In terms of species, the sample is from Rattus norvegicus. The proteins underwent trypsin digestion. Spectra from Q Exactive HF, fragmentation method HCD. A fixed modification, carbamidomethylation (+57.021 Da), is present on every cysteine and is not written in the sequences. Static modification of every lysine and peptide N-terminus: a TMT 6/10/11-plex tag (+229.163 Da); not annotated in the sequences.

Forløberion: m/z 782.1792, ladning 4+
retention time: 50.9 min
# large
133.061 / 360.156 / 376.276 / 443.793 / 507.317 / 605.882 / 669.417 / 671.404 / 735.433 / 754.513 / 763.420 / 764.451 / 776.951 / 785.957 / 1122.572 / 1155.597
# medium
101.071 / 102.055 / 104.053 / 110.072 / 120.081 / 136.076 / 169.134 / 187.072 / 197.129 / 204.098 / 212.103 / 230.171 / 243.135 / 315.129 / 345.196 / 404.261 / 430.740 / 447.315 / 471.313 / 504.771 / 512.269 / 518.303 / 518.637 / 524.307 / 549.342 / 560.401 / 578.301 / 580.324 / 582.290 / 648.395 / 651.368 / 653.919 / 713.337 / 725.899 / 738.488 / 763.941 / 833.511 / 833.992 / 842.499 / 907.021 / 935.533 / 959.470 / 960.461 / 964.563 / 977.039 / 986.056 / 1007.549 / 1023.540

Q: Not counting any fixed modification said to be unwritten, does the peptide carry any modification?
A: No modification to report.

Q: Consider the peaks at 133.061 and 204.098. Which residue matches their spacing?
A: Difference 71.037, in line with alanine (A) (residue mass 71.037).

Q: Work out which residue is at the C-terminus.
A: That is asparagine (N).

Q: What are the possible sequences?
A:
- DAIKPNLMQTLEGTPVFVHAGPFAN: 99%

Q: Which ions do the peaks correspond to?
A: 101.07 imm(Q) | 102.06 imm(E) | 104.05 imm(M) | 110.07 imm(H) | 120.08 imm(F) | 133.06 y(1) | 169.13 internal-PV-CO | 187.07 y(2)-NH3 | 197.13 internal-PV | 204.10 y(2) | 212.10 internal-PN | 230.17 cleaved tag | 243.14 internal-LE | 345.20 b(1) | 443.79 b(4)++ | 549.34 b(6)++ | 578.30 y(11)++ | 580.32 internal-PVFVH | 605.88 b(7)++ | 671.40 b(8)++ | 713.34 y(7) | 735.43 b(9)++ | 776.95 b(10)-H2O++ | 785.96 b(10)++ | 833.99 b(11)-NH3++ | 842.50 b(11)++ | 907.02 b(12)++ | 935.53 b(13)++ | 959.47 y(9) | 986.06 b(14)++ | 1155.60 y(11)

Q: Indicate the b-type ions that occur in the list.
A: b1, b4, b6, b7, b8, b9, b10, b11, b12, b13 and b14.

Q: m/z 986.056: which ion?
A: m/z 986.056 is assigned as b(14)++, that is, the first 14 residues (DAIKPNLMQTLEGT), charge 2+.

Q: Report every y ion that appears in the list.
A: y1, y2, y7, y9 and y11.